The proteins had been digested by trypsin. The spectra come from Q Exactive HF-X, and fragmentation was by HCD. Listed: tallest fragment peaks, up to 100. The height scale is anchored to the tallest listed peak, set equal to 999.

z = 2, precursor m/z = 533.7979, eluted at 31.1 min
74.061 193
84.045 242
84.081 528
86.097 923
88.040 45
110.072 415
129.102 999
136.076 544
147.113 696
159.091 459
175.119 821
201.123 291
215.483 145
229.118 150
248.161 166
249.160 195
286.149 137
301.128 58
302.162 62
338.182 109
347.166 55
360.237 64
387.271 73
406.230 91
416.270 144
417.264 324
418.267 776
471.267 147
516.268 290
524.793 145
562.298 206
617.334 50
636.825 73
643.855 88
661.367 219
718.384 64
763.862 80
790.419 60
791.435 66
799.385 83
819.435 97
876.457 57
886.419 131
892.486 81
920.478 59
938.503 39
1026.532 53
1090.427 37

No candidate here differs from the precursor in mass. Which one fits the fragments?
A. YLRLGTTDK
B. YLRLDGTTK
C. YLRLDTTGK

The answer is B. Totals of matched b and y ions: 2 for A, 7 for B and 4 for C.

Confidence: good, 95%
Fragment assignments: 74.061: immonium T, 84.081: immonium K-NH3, 86.097: immonium L/I, 88.040: immonium D, 129.102: y1-H2O+, 136.076: immonium Y, 147.113: y1+, 248.161: y2+, 249.160: a2+, 406.230: y4+, 524.793: p-H2O++, 661.367: b5+, 718.384: b6+, 819.435: b7+, 892.486: a8+, 920.478: b8+